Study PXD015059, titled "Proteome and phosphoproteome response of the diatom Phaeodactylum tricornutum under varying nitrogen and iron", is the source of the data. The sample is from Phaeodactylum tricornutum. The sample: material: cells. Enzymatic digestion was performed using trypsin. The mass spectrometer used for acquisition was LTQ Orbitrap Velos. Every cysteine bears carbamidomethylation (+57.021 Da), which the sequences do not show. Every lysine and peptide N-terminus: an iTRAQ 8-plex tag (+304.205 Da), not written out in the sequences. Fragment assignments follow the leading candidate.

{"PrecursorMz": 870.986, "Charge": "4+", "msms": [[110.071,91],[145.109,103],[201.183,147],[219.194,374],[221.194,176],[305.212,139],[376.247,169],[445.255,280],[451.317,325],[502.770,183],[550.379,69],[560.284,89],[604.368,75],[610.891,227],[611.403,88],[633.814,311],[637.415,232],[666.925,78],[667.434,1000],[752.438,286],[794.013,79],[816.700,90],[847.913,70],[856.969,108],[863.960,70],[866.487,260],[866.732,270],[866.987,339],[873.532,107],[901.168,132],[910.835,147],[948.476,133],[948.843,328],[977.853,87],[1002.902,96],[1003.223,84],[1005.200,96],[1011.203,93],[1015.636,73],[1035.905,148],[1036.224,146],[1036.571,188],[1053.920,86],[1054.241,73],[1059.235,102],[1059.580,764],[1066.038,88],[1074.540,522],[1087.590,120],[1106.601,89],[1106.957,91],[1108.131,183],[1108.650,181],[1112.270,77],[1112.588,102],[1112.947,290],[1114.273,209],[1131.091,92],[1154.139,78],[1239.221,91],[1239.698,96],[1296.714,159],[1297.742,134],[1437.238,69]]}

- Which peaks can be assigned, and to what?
  451.317 [y1 +K], 550.379 [y2 +V], 637.415 [y3 +S], 752.438 [y4 +D], 445.255 [y5 2+ +H], 502.770 [y6 2+ +D], 560.284 [y7 2+ +D], 633.814 [y8 2+ +F], 847.913 [y12 2+], 1074.540 [y17 2+], 1131.091 [y18 2+ +L], 1035.905 [y23 3+], 376.247 [b1 +A], 604.368 [b3 +VE], 610.891 [b6 2+ +LAK], 667.434 [b7 2+ +L], 794.013 [b10 2+ +PGV], 1239.221 [b18 2+], 1296.714 [b19 2+ +D], 948.843 [b21 3+ +HD], 977.853 [b22 3+ +S], 1066.038 [y17-NH3 2+], 866.487 [parent-H2O 4+], 866.732 [parent-NH3 4+], 110.071 [imm H], 305.212 [cleaved tag], 866.987 [parent-NH3 4+ isotope]

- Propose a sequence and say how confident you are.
  * AVELAKLPGVSLIEADFDDHDSVK (99%)